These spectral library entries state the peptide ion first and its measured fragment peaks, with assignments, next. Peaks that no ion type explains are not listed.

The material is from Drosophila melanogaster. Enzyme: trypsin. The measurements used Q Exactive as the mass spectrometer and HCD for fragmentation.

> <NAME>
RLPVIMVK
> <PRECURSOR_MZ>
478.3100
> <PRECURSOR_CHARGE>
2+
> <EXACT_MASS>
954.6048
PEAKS
#1 104.053;65 = immonium M
#2 129.102;99 = y1-H2O
#3 130.086;62 = y1-NH3
#4 147.113;99 = y1
#5 246.180;33 = y2
#6 377.224;9 = y3
#7 438.320;9 = a4
#8 466.313;45 = b4
#9 551.403;25 = a5
#10 579.398;100 = b5
#11 682.442;38 = a6
#12 710.438;93 = b6
#13 781.511;42 = a7
#14 809.512;16 = b7
END
Est. probability: 99%

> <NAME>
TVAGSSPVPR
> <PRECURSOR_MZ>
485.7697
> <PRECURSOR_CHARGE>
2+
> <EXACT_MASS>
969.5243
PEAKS
#1 101.071;13 = AG-CO internal
#2 129.066;4 = AG internal
#3 143.118;9 = VA-CO internal
#4 158.092;4 = y1-NH3
#5 171.113;8 = VA internal
#6 173.128;100 = a2
#7 175.119;18 = y1
#8 201.123;31 = b2
#9 244.166;4 = a3
#10 255.145;9 = y2-NH3
#11 272.171;8 = y2
#12 468.293;12 = y4
#13 555.330;6 = y5
#14 642.358;5 = y6
#15 770.415;82 = y8
END
Est. probability: 99%